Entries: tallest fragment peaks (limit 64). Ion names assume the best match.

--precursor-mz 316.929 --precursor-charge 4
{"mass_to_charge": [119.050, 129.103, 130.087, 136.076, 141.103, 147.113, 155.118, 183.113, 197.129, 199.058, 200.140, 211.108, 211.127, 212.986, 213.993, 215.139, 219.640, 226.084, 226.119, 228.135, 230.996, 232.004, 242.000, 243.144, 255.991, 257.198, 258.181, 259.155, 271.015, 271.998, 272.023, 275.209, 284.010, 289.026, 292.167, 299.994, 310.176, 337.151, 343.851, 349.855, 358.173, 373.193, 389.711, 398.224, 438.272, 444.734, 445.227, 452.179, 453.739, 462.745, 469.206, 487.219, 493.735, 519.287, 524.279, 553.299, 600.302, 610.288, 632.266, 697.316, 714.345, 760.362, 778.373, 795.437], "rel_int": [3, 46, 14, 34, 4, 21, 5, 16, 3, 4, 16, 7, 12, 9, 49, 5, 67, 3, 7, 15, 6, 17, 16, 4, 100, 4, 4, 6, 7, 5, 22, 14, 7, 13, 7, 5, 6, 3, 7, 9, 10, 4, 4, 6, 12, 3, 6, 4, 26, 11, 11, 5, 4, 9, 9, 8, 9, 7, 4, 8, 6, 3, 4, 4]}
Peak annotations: 147.113 is y1+ | 275.209 is y2+ | 438.272 is y3+ | 219.640 is y3++ | 553.299 is y4+ | 795.437 is y6+ | 398.224 is y6++ | 462.745 is y7++ | 519.287 is y8++ | 228.135 is b2+ | 129.103 is y1-H2O+ | 130.087 is y1-NH3+ | 257.198 is y2-H2O+ | 258.181 is y2-NH3+ | 211.127 is y3-NH3++ | 389.711 is y6-NH3++ | 453.739 is y7-H2O++ | 211.108 is b2-NH3+ | 200.140 is a2+ | 358.173 is internal NKD | 487.219 is internal ENKD | 136.076 is imm. Y
Peptide call: LNLENKDYKK (99%)
Mods: none
Calculated monoisotopic mass: 1263.6823 Da
Share of listed intensity explained: 45%
Cleavages seen: 7 of 9
Protein: Bifunctional glutamate/proline--tRNA ligase (EPRS1, P07814)
Species: Homo sapiens
Precursor neutral mass: 1263.687 Da

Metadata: organism=Homo sapiens. Digestion was done with trypsin. Fragmentation: HCD.